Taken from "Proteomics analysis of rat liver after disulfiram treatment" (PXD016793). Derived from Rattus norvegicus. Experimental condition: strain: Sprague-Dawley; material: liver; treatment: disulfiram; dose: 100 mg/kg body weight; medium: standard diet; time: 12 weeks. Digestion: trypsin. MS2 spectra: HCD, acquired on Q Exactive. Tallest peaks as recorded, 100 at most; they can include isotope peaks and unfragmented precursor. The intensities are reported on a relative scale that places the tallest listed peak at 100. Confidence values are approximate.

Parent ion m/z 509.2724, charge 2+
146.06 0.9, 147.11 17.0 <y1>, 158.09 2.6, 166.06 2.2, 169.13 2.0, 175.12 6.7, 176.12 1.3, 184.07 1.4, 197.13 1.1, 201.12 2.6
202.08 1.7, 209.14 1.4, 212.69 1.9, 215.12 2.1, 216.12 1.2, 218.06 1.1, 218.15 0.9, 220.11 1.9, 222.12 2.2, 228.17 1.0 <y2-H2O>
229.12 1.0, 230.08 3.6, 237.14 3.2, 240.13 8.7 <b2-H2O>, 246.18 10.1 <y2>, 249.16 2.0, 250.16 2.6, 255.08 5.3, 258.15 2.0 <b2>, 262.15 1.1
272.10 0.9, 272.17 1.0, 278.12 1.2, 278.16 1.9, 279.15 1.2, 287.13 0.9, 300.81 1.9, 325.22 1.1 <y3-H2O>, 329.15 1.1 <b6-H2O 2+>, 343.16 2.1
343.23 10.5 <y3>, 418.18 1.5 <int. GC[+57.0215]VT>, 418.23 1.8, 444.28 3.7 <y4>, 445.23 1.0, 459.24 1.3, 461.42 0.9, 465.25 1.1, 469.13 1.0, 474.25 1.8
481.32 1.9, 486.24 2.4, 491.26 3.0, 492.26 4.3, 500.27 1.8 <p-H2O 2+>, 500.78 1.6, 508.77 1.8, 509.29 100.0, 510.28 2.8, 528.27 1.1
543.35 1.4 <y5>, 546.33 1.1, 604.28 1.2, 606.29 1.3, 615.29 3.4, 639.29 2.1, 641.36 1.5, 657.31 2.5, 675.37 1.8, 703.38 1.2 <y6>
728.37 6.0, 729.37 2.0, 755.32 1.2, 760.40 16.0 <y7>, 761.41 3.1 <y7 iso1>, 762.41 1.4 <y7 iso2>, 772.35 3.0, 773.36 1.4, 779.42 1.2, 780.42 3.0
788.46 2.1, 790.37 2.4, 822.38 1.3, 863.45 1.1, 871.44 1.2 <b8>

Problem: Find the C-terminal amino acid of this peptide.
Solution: Residue: lysine (K).

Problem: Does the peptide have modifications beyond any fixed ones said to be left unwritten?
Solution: Yes. To report: carbamidomethylation on C4.

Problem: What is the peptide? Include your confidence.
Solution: EKGC[+57.0215]VTPVK (confidence 99%)

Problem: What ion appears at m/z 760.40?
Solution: At m/z 760.40: y7, corresponding to the last 7 residues (GCVTPVK), charge 1+.

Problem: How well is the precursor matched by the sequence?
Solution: The m/z should be 509.2735 in theory, so the error is -2.2 ppm.

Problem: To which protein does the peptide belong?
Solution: Procathepsin L (Ctsl, P07154), residues 122 to 130.

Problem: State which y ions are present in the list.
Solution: y1, y2, y3, y4, y5, y6 and y7.